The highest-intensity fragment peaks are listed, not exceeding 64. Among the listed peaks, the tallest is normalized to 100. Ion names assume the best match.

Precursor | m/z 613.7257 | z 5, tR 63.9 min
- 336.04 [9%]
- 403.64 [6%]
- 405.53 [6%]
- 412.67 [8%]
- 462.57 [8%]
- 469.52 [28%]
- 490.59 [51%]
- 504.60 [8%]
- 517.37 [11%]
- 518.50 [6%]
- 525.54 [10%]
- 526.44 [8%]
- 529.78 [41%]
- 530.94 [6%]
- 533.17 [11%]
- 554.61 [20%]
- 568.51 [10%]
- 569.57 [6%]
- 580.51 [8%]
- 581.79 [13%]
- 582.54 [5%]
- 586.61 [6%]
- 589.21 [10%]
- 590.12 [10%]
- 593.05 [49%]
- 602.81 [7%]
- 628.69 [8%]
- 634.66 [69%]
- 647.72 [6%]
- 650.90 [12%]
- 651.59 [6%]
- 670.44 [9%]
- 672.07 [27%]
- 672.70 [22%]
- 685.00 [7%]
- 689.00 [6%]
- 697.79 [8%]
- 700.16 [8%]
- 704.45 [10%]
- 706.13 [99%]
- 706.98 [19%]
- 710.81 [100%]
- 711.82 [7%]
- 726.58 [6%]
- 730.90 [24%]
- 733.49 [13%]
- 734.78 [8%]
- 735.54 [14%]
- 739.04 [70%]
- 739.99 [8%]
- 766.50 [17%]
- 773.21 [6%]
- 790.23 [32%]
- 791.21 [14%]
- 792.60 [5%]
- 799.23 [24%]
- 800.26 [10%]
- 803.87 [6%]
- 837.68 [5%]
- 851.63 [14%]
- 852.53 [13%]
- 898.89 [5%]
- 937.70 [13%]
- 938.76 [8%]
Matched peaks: none made
Candidate: unidentified
Precursor neutral mass: 3063.592 Da

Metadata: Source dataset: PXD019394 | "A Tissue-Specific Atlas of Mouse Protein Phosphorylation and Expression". The sample analysed here came from Mus musculus. The sample: run type: fraction series; material: brain; extract: whole proteome, in-gel tryptic digest; fraction: 12. The enzyme used for digestion was trypsin. Tandem mass spectra were obtained on LTQ Orbitrap by means of CID fragmentation. Fragments were measured at unit resolution, so match them within 0.5 m/z.